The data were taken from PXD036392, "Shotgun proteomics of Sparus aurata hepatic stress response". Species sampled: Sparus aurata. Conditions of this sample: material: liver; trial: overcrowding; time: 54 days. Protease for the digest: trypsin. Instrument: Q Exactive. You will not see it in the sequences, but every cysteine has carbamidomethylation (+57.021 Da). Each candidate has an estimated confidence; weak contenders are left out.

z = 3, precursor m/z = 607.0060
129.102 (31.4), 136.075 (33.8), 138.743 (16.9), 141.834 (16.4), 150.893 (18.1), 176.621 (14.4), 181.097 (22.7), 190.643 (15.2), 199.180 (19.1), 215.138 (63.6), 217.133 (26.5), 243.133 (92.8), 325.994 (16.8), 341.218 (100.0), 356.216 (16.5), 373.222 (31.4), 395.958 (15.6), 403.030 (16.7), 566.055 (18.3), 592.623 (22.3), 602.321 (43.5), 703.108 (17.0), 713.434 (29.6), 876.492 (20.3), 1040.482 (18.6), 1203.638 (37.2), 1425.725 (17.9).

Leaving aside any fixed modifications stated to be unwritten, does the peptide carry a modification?
Modifications to report: none.

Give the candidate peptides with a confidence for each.
IEIIFPTEYPFKPPK
Confidence in the match: 0.99
Could also be: nothing close

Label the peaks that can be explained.
y3	341.218
y7	876.492
y10++	602.321
b2	243.133
b3	356.216
b10	1203.638
y1-H2O	129.102
a2	215.138
internal-PFK	373.222
Imm-Y	136.075

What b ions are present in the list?
b2, b3 and b10.

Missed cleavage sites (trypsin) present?
Missed cleavages: none.